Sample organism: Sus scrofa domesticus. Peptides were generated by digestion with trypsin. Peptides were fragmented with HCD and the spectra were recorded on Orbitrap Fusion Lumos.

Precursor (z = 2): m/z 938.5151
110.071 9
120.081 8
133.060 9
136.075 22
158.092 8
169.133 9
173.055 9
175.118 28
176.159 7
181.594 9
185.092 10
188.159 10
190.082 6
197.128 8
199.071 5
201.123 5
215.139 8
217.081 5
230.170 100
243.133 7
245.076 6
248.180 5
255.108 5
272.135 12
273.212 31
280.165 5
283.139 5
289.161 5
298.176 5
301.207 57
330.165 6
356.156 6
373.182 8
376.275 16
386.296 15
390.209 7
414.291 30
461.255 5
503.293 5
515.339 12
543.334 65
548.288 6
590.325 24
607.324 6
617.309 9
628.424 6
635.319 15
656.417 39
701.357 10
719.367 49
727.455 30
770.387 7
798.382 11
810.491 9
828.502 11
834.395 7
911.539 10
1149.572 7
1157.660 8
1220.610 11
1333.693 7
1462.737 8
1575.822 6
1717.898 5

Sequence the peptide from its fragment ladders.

Given a precursor m/z of 938.5151 and a charge of 2+, the neutral mass equals 1875.016 Da.

Reading the y ions from the C-terminus, with water plus a proton (19.018) as the start:
y1 175.118: +156.100 = R
y2 289.161: +114.043 = N
y3 390.209: +101.048 = T
y4 503.293: +113.084 = L/I
y5 590.325: +87.032 = S
y6 719.367: +129.042 = E
y7 834.395: +115.028 = D
y ion 1149.572: +315.177 = unidentified residues
y ion 1220.610: +71.038 = A
y ion 1333.693: +113.083 = L/I
y ion 1462.737: +129.044 = E
y ion 1575.822: +113.085 = L/I
Last y -> MH+ (whole peptide): 300.20 = A with the terminal +229.16

In the b series, reading runs from the N-terminus and begins at a proton (1.007):
b1 301.207: +300.200 = A with the terminal +229.16
b2 414.291: +113.084 = L/I
b3 543.334: +129.043 = E
b4 656.417: +113.083 = L/I
b5 727.455: +71.038 = A
b6 828.502: +101.047 = T
b ion 1157.660: +329.158 = unidentified residues

The complement of y 834.395 lies 214.13 from b 828.502: a gap, perhaps L/I + T

Result: [TMT6plex]-ALELAT<gap 214.13>DESLTNR, incomplete where a mass is shown. Mass does not tell L from I, so L stands for either.

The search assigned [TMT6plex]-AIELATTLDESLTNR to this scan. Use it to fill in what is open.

214.13 = TL (calculated 214.132)
The whole peptide comes to 1875.015 Da, against 1875.016 measured.

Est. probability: 0.99
Assigned peaks: 158.092 -> y(1)-NH3 | 175.118 -> y(1) | 197.128 -> TL-H2O internal | 199.071 -> ES-H2O internal | 201.123 -> SL internal | 215.139 -> TL internal | 217.081 -> ES internal | 230.170 -> tag ion | 243.133 -> IE internal | 245.076 -> DE internal | 272.135 -> y(2)-NH3 | 273.212 -> a(1) | 289.161 -> y(2) | 301.207 -> b(1) | 330.165 -> TLD internal | 373.182 -> y(3)-NH3 | 386.296 -> a(2) | 390.209 -> y(3) | 414.291 -> b(2) | 503.293 -> y(4) | 515.339 -> a(3) | 543.334 -> b(3) | 590.325 -> y(5) | 628.424 -> a(4) | 656.417 -> b(4) | 701.357 -> y(6)-H2O | 719.367 -> y(6) | 727.455 -> b(5) | 810.491 -> b(6)-H2O | 828.502 -> b(6) | 834.395 -> y(7) | 911.539 -> b(7)-H2O | 1149.572 -> y(10) | 1157.660 -> b(9) | 1220.610 -> y(11) | 1333.693 -> y(12) | 1462.737 -> y(13) | 1575.822 -> y(14)